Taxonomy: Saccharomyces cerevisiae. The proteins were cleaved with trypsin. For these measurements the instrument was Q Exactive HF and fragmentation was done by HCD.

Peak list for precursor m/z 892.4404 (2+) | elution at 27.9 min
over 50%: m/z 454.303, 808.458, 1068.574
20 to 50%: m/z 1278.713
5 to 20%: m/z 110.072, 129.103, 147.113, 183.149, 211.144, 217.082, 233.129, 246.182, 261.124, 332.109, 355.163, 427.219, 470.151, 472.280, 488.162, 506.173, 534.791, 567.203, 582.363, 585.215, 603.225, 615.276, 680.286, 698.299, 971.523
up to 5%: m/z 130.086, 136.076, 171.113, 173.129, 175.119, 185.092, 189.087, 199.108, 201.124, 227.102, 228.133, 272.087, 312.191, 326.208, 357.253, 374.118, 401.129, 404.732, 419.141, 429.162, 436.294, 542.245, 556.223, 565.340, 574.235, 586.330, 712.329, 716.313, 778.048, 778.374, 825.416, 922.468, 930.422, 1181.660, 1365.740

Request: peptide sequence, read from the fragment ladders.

The precursor is at m/z 892.4404, its charge is 2+, and its neutral mass is 1782.866 Da.

The y ions, taken from the C-terminus, build up from water plus a proton (19.018):
y1 147.113: +128.095 = K
y3 357.253: +210.140 = a gap, perhaps L/I + P
y4 454.303: +97.050 = P
y5 582.363: +128.060 = Q
y7 808.458: +226.095 = a gap, perhaps E + P
y8 971.523: +163.065 = Y
y9 1068.574: +97.051 = P
y10 1181.660: +113.086 = L/I
y11 1278.713: +97.053 = P
y12 1365.740: +87.027 = S
Subtract the last y ion from the whole peptide (MH+): 418.13 = a gap of unknown composition

The b-ion series, read from the N-terminus, with a start of 1.007 (one proton):
b2 217.082: +216.075 = a gap, perhaps D + T, or E + S
b3 332.109: +115.027 = D
b4 419.141: +87.032 = S
b5 506.173: +87.032 = S
b6 603.225: +97.052 = P
b7 716.313: +113.088 = L/I

Sequence with mass gaps: <216.075>DSSPLPY<226.095>QP<210.140>K. Any L could be I.

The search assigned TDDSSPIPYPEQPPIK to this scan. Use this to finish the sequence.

Gap 216.075 -> TD (216.075)
Gap 226.095 -> PE (226.095)
Gap 210.140 -> PI (210.137)
Calculated mass 1782.868 Da; observed 1782.866 Da.

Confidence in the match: secure
Matched peaks:
m/z 1068.574: y9
m/z 454.303: y4
m/z 808.458: y7
m/z 1278.713: y11
m/z 183.149: internal PI-CO
m/z 332.109: b3
m/z 488.162: b5-H2O
m/z 534.791: y9(2+)
m/z 355.163: internal PEQ
m/z 233.129: internal PY-CO
m/z 615.276: internal PYPEQ
m/z 211.144: internal PI
m/z 261.124: internal PY
m/z 217.082: b2
m/z 585.215: b6-H2O
m/z 147.113: y1
m/z 971.523: y8
m/z 506.173: b5
m/z 582.363: y5
m/z 698.299: b7-H2O
m/z 603.225: b6
m/z 129.103: y1-H2O
m/z 716.313: b7
m/z 227.102: internal PE
m/z 401.129: b4-H2O
m/z 130.086: y1-NH3
m/z 199.108: internal PE-CO
m/z 357.253: y3
m/z 1181.660: y10
m/z 436.294: y4-H2O
m/z 189.087: a2
m/z 565.340: y5-NH3
m/z 136.076: immonium Y
m/z 419.141: b4
m/z 712.329: internal PYPEQP
m/z 185.092: internal SP
m/z 1365.740: y12